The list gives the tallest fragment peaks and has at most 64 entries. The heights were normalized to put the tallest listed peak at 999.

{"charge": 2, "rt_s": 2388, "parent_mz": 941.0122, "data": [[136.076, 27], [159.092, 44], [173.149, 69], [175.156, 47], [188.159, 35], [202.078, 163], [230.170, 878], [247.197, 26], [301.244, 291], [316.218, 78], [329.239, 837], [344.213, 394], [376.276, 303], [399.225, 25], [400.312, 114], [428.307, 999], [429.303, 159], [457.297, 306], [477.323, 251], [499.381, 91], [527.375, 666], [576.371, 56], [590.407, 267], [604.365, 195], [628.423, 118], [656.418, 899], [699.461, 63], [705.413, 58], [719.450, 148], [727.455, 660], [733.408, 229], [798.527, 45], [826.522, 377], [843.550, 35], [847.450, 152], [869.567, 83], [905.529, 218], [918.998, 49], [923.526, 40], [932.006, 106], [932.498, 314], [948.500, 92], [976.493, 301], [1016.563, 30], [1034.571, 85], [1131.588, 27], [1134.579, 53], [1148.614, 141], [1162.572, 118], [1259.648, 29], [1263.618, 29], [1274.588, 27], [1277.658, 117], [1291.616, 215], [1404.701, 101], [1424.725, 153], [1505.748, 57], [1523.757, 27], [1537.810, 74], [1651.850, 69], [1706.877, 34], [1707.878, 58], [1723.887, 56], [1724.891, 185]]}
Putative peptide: (tmt)-NLFENEWELTK(tmt)
Confidence: 99%
Molecular formula: C81[13C]8H135N17[15N]2O25
Precursor mass error: +0.7 ppm
Share of listed intensity explained: 48%
Observed mass: 1880.010 Da
Order not shown by the fragments: none
Identified fragments: whole tag at 230.170, b1 at 344.213, prec-NH3²⁺ at 932.498, b2 at 457.297, y1 at 376.276, b6 at 976.493, y3 at 590.407, y2 at 477.323, b4 at 733.408, y5 at 905.529, b8 at 1291.616, b3 at 604.365, a2 at 429.303, y9 at 1424.725, b5 at 847.450, y4 at 719.450, y7 at 1148.614, b7 at 1162.572, y8 at 1277.658, prec-H2O²⁺ at 932.006, b9 at 1404.701, a6 at 948.500, y6 at 1034.571, a1 at 316.218, y10 at 1537.810, a4 at 705.413, b10 at 1505.748, a3 at 576.371, a7 at 1134.579, immonium W at 159.092, y6-H2O at 1016.563, a8 at 1263.618, y8-H2O at 1259.648, b8-NH3 at 1274.588, y7-NH3 at 1131.588

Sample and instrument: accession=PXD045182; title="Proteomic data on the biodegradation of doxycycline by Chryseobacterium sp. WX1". The biological source of the sample is Chryseobacterium sp. P567. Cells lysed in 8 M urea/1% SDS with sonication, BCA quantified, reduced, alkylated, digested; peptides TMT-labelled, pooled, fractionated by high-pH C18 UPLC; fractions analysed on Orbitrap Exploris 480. Sample details: strain: WX1; material: cells; time: 24 h; medium: doxycycline degradation medium. Proteins were proteolysed with trypsin. Instrument used: Orbitrap Exploris 480. Fragmentation used: HCD.